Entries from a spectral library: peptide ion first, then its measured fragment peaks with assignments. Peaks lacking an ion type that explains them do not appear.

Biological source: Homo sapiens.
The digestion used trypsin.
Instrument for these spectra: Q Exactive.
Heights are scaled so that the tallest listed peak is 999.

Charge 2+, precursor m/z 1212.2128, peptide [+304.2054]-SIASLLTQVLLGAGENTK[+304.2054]
[
451.314  999 y1
392.241  612 b1
505.324  466 b2
305.208  453 cleaved tag
576.362  446 b3
776.478  351 b5
889.560  323 b6
663.390  304 b4
487.315  297 b2-H2O
980.526  266 y7
758.471  259 b5-H2O
1217.728  227 b9
477.329  188 a2
645.381  177 b4-H2O
990.593  149 b7
852.463  145 y5
666.406  87 y3
1118.661  86 b8
1206.686  75 y9
1330.807  73 b10
]
Est. probability: 99%